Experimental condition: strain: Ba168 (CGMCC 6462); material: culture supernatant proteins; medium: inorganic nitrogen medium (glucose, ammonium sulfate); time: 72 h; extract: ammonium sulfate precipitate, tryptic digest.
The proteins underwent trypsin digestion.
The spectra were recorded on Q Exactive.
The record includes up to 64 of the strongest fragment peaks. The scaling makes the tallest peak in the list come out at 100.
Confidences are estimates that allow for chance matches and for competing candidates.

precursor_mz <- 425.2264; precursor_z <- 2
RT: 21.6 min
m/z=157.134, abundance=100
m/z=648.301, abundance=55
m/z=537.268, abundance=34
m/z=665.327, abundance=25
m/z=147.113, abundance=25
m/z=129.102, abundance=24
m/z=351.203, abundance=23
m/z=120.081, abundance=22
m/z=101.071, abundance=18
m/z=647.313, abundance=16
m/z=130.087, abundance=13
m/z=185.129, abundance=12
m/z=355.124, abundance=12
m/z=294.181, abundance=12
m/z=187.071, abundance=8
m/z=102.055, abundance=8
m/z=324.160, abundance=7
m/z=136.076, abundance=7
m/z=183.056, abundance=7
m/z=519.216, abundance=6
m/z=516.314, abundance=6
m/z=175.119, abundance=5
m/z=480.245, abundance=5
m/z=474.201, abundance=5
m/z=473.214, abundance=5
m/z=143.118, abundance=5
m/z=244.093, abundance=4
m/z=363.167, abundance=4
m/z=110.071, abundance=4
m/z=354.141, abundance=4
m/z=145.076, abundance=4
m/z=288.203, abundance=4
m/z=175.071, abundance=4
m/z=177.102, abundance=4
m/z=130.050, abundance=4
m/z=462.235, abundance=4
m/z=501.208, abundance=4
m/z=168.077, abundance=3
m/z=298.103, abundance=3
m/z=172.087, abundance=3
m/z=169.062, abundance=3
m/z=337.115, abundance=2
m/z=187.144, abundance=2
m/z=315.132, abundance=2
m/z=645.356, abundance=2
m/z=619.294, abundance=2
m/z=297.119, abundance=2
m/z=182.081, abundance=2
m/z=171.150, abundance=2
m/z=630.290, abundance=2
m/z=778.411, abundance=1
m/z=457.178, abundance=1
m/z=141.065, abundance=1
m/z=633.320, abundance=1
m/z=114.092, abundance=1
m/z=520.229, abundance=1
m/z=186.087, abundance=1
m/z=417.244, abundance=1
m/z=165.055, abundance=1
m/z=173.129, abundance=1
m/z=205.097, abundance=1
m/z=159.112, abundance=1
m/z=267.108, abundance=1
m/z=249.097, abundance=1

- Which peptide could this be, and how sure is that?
  1) AIQGEGFK: confident, 99%

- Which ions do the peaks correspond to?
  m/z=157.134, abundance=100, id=a2
m/z=648.301, abundance=55, id=y6-NH3
m/z=537.268, abundance=34, id=y5
m/z=665.327, abundance=25, id=y6
m/z=147.113, abundance=25, id=y1
m/z=129.102, abundance=24, id=y1-H2O
m/z=351.203, abundance=23, id=y3
m/z=120.081, abundance=22, id=immonium F
m/z=101.071, abundance=18, id=immonium Q
m/z=647.313, abundance=16, id=y6-H2O
m/z=130.087, abundance=13, id=y1-NH3
m/z=185.129, abundance=12, id=b2
m/z=355.124, abundance=12, id=none
m/z=294.181, abundance=12, id=y2
m/z=187.071, abundance=8, id=int(GE)
m/z=102.055, abundance=8, id=immonium E
m/z=324.160, abundance=7, id=y6-H2O++
m/z=136.076, abundance=7, id=none
m/z=183.056, abundance=7, id=none
m/z=519.216, abundance=6, id=none
m/z=516.314, abundance=6, id=none
m/z=175.119, abundance=5, id=none
m/z=480.245, abundance=5, id=y4
m/z=474.201, abundance=5, id=none
m/z=473.214, abundance=5, id=none
m/z=143.118, abundance=5, id=none
m/z=244.093, abundance=4, id=int(GEG)
m/z=363.167, abundance=4, id=none
m/z=110.071, abundance=4, id=none
m/z=354.141, abundance=4, id=none
m/z=145.076, abundance=4, id=none
m/z=288.203, abundance=4, id=none
m/z=175.071, abundance=4, id=none
m/z=177.102, abundance=4, id=int(GF-CO)
m/z=130.050, abundance=4, id=none
m/z=462.235, abundance=4, id=y4-H2O
m/z=501.208, abundance=4, id=none
m/z=168.077, abundance=3, id=none
m/z=298.103, abundance=3, id=none
m/z=172.087, abundance=3, id=none
m/z=169.062, abundance=3, id=int(GE-H2O)
m/z=337.115, abundance=2, id=none
m/z=187.144, abundance=2, id=none
m/z=315.132, abundance=2, id=int(QGE)
m/z=645.356, abundance=2, id=none
m/z=619.294, abundance=2, id=none
m/z=297.119, abundance=2, id=int(QGE-H2O)
m/z=182.081, abundance=2, id=none
m/z=171.150, abundance=2, id=none
m/z=630.290, abundance=2, id=none
m/z=778.411, abundance=1, id=y7
m/z=457.178, abundance=1, id=none
m/z=141.065, abundance=1, id=none
m/z=633.320, abundance=1, id=none
m/z=114.092, abundance=1, id=none
m/z=520.229, abundance=1, id=none
m/z=186.087, abundance=1, id=int(QG)
m/z=417.244, abundance=1, id=none
m/z=165.055, abundance=1, id=none
m/z=173.129, abundance=1, id=none
m/z=205.097, abundance=1, id=int(GF)
m/z=159.112, abundance=1, id=none
m/z=267.108, abundance=1, id=none
m/z=249.097, abundance=1, id=none

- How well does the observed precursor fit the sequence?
  The deviation from the calculated m/z of 425.2269 is -1.1 ppm.

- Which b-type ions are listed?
  b2.

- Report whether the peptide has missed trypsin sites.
  None present.

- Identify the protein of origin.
  Cold shock-like protein CspB (cspB, A0A0D7XVP3), residues 32 to 39.